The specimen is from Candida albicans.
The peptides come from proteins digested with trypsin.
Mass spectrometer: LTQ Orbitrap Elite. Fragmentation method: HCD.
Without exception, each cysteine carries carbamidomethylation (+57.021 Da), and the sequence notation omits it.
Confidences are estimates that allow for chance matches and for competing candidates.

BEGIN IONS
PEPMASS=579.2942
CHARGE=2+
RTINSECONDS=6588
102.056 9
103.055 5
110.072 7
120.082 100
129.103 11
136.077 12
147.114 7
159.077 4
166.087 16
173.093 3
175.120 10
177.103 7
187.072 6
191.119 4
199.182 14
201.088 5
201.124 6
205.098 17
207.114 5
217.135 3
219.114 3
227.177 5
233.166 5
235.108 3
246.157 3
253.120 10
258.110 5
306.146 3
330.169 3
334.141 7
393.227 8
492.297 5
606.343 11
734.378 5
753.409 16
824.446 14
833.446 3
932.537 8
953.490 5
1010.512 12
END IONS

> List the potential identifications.
FGEAFNVFAR
ID confidence: 0.99
Runners-up: none found

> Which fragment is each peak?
[(102.056, "imm(E)"), (120.082, "imm(F)"), (159.077, "internal GE-CO"), (173.093, "internal EA-CO"), (175.120, "y1"), (177.103, "a2"), (187.072, "internal GE"), (191.119, "internal AF-CO"), (201.088, "internal EA"), (205.098, "b2"), (219.114, "internal AF"), (246.157, "y2"), (258.110, "internal GEA"), (306.146, "a3"), (334.141, "b3"), (393.227, "y3"), (492.297, "y4"), (606.343, "y5"), (753.409, "y6"), (824.446, "y7"), (953.490, "y8"), (1010.512, "y9")]

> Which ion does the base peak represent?
It is imm(F) at m/z 120.082: the immonium ion of phenylalanine.

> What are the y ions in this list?
y1, y2, y3, y4, y5, y6, y7, y8 and y9.

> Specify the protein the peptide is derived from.
Hxt5p (HXT5, A0A1D8PSH1), residues 284 to 293 (shared; other genes: 1).

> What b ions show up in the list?
b2 and b3.